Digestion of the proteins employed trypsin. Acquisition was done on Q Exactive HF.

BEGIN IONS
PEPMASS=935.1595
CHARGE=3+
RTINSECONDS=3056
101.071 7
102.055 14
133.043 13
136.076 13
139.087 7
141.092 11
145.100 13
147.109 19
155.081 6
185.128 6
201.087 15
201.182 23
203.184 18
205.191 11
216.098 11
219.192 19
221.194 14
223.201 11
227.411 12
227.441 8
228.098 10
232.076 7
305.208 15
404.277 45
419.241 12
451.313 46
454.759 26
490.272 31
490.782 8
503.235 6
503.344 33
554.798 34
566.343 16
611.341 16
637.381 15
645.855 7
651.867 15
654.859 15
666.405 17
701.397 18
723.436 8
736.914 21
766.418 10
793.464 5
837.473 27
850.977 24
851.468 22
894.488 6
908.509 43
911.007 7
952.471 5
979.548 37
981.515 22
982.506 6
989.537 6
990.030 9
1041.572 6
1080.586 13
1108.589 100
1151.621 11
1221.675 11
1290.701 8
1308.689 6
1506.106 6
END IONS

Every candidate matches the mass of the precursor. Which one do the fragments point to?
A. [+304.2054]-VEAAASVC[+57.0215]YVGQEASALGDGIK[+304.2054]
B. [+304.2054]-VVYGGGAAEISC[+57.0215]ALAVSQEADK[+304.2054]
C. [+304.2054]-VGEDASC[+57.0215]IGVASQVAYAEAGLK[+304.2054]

Option B. A count of matched b and y ions gives 3 for A, 18 for B and 2 for C.

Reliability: 0.99
Peaks accounted for: [(101.07, "Imm-Q"), (102.06, "Imm-E"), (133.04, "Imm-C(cam)"), (136.08, "Imm-Y"), (185.13, "int. AL"), (201.09, "int. AE"), (216.10, "int. SQ"), (232.08, "int. C[+57.0215]A"), (404.28, "b1"), (451.31, "y1"), (503.34, "b2"), (566.34, "y2"), (637.38, "y3"), (666.41, "b3"), (723.44, "b4"), (766.42, "y4"), (837.47, "b6"), (894.49, "y5"), (908.51, "b7"), (979.55, "b8"), (981.52, "y6"), (1080.59, "y7"), (1108.59, "b9"), (1151.62, "y8"), (1221.68, "b10"), (1290.70, "b11-H2O"), (1308.69, "b11")]